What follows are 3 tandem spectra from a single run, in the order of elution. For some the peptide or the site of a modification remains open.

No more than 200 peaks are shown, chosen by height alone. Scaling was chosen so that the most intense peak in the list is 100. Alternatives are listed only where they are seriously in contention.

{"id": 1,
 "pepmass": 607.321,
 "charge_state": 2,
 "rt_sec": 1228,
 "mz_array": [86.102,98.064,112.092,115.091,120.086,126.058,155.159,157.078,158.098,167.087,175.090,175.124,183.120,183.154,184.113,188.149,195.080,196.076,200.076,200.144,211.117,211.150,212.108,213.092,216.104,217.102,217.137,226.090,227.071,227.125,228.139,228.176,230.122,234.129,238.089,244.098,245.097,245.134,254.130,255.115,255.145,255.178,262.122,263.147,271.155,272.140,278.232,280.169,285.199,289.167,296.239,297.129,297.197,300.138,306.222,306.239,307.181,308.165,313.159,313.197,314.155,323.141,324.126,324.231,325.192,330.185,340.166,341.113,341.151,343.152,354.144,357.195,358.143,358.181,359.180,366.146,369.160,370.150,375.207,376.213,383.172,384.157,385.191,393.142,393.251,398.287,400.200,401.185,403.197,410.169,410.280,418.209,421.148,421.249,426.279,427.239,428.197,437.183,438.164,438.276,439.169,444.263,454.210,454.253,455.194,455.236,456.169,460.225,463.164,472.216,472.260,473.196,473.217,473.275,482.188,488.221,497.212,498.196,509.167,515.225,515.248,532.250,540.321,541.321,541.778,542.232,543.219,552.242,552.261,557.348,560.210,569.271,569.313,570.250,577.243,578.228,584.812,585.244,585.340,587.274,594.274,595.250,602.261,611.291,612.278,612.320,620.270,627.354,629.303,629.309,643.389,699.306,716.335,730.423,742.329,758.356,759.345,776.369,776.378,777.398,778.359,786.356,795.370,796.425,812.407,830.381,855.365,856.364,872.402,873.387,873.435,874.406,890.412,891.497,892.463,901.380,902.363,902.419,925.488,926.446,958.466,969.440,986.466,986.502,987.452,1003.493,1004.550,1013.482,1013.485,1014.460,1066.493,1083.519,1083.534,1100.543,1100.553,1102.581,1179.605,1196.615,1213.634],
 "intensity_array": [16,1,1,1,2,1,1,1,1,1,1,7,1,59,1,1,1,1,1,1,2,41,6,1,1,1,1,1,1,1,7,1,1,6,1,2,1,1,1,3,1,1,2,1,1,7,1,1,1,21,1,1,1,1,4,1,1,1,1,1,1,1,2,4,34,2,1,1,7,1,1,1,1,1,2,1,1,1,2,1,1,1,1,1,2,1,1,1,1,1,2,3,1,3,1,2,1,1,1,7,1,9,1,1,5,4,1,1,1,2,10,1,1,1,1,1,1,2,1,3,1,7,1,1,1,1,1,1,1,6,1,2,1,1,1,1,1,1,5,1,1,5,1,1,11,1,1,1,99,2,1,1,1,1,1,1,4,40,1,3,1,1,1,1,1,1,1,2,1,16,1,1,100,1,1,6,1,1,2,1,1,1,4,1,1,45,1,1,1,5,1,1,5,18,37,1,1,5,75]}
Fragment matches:
262.122	int NF
271.155	y2-H2O
272.140	y2-NH3
289.167	y2
296.239	a3
306.222	b3-H2O
324.231	b3
375.207	int INF
376.213	int INF 13C
400.200	y3-H2O
401.185	y3-NH3
410.280	a4
418.209	y3
421.249	b4-NH3
438.276	b4
455.194	int PNEN
472.260	int PINF
473.217	int NFPN
515.225	y4-NH3
532.250	y4
541.778	y9-H2O++
557.348	a5
569.313	int PINFP
585.340	b5
611.291	y5-H2O
612.278	y5-NH3
629.303	y5
758.356	y6-H2O
759.345	y6-NH3
776.369	y6
796.425	b7
872.402	y7-H2O
873.387	y7-NH3
890.412	y7
925.488	b8
986.466	y8-NH3
1003.493	y8
1083.519	y9-NH3
1100.553	y9
1213.634	parent
Rank 1: IPINFPNENR (confidence 0.99)
Elemental formula: C54H84N16O16; Bond coverage: 8 of 9

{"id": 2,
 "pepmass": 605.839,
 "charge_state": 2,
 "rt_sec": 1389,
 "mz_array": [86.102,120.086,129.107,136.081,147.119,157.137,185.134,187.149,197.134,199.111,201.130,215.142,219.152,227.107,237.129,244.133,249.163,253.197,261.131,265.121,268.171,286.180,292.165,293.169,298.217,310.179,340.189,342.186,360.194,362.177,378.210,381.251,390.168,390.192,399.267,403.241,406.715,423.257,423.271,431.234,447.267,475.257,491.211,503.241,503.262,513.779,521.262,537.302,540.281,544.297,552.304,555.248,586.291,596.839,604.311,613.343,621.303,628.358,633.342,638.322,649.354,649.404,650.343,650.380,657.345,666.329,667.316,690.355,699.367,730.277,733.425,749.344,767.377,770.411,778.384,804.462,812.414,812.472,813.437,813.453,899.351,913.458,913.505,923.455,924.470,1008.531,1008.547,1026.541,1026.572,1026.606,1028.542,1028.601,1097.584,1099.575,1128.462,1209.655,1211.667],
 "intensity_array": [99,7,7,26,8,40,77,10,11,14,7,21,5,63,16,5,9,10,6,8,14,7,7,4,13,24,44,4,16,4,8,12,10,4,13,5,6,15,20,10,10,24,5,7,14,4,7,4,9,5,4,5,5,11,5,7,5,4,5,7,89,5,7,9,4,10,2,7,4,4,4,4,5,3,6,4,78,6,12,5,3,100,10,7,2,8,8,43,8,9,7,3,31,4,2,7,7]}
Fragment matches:
292.165	y2-H2O
298.217	b3
310.179	y2
340.189	int PEL
381.251	b4-H2O
390.168	int YPE
399.267	b4
406.715	y6++
423.257	y3
475.257	int LTYP
491.211	int TYPE
513.779	y8++
552.304	y4
596.839	parent-H2O++
649.354	y5
770.411	b7-H2O
812.414	y6
913.458	y7
1008.547	y8-H2O
1026.541	y8
1097.584	y9
Rank 1: IALTYPELYK (confidence 0.50); IAITYPELYK (confidence 0.50)

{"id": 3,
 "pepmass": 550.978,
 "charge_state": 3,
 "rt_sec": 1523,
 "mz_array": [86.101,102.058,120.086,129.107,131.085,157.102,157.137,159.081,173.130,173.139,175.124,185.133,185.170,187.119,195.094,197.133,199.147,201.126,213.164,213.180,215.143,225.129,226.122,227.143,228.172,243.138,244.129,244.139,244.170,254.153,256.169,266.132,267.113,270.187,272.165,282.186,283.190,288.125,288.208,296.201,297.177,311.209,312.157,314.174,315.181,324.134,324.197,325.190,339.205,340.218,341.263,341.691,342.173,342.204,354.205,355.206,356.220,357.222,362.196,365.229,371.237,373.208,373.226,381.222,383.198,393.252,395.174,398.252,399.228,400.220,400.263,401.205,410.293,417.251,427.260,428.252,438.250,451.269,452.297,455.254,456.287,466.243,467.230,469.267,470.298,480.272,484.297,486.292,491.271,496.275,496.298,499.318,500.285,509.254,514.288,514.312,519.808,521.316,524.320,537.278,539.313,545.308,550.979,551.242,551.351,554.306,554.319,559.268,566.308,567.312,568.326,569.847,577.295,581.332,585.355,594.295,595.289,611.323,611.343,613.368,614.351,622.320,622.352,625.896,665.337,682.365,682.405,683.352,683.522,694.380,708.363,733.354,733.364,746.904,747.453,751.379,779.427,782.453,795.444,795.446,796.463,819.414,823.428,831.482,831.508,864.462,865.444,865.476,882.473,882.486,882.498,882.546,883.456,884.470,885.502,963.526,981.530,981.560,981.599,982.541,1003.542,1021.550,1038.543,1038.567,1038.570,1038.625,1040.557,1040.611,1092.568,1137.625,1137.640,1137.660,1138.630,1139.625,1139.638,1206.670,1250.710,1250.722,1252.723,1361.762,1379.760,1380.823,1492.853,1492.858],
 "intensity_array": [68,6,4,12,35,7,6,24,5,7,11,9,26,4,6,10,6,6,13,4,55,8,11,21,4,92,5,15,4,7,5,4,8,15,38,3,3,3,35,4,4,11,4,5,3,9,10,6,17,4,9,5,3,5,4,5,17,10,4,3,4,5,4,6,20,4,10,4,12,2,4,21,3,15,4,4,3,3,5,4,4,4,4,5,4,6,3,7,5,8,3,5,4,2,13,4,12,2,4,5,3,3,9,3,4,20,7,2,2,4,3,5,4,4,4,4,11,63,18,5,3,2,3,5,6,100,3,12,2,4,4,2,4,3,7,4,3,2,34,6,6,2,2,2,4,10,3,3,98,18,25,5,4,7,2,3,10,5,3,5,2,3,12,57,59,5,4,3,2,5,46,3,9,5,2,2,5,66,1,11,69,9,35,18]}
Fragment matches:
244.129	int GVS
244.170	a3
254.153	b3-H2O
272.165	b3
288.208	y2
314.174	int ALE
324.134	int GHE
341.691	y6++
342.204	int ELV
356.220	int LEL
373.208	a4
383.198	b4-H2O
399.228	y3-H2O
400.220	y3-NH3
401.205	b4
417.251	y3
486.292	a5
491.271	y9++
496.275	b5-H2O
514.288	b5
537.278	y4-NH3
545.308	parent-NH3+++
550.979	parent+++
554.306	y4
594.295	y5-NH3
611.323	y5
613.368	b6
665.337	y6-NH3
682.365	y6
782.453	y15++
795.446	y7
864.462	y8-H2O
865.444	y8-NH3
882.473	y8
963.526	y9-H2O
981.560	y9
1021.550	y10-NH3
1038.570	y10
1040.611	b11
1137.640	y11
1250.722	y12
1361.762	y13-H2O
1379.760	y13
1492.853	y14
Rank 1: SALELVGVSLAGHEIR (confidence 0.99)
Elemental formula: C72H123N21O23; Bond coverage: 14 of 15; Source protein: Phospholipid scramblase 1, variant 2 (PLS1_2, A0A094ZXH7)

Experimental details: Sample species: Schistosoma haematobium. First in-depth proteomic characterisation of Schistosoma haematobium extracts that interact with the host: adult excretory/secretory products, adult tegument, egg excretory/secretory products and soluble egg antigens. Adult ES, tegument and egg ES were fractionated by OFFGEL electrophoresis into 24 fractions per replicate, while soluble egg antigen samples were digested in solution; numbers of replicates differ between extracts. Recorded for this sample: run type: fraction series; strain: Egyptian strain; extract: OFFGEL fraction, trypsin digest; fraction: 11. The proteins underwent trypsin digestion. Mass spectrometer: TripleTOF 5600.